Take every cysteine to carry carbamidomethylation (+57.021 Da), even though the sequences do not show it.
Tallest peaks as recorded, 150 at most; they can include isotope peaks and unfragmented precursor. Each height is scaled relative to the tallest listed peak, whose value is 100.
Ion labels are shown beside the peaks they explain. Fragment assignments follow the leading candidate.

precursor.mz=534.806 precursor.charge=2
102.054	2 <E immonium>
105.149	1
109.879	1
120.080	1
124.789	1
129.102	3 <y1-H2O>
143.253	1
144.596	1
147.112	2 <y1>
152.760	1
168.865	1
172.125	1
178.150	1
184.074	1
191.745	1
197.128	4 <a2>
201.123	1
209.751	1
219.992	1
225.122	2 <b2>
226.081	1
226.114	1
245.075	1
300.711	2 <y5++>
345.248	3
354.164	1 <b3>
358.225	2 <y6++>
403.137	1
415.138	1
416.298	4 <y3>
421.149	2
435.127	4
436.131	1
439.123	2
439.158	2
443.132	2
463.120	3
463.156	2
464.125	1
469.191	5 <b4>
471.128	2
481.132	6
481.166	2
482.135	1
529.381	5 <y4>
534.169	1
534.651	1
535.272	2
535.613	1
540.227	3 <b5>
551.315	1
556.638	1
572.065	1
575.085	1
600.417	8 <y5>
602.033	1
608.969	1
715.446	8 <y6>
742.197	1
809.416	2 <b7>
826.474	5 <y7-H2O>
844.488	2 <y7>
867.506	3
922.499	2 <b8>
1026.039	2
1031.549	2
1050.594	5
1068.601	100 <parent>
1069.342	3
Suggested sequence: (-17.03)-QLEDAIRLK (confident, 99%)
Mods: cyclisation to pyroglutamate on the N-terminus; Intensity explained: 68%; Backbone bonds with an ion: 7 of 8; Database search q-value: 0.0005; Order not shown by the fragments: Q1-L2

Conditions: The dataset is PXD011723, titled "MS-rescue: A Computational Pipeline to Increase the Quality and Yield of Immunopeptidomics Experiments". The sample was taken from Homo sapiens. Conditions of this sample: strain: Jurkat; material: cells; health: T-cell acute lymphoblastic leukemia; treatment: lysis with Triton X-100; dose: 0.113% (w/v); detergent concentration: high relative to critical micelle concentration; extract: HLA class I immunoprecipitation (W6/32); fraction: pooled odd fractions. Keep in mind that nobody digested this sample with a protease before measuring it. Spectra were acquired on Orbitrap Fusion Lumos.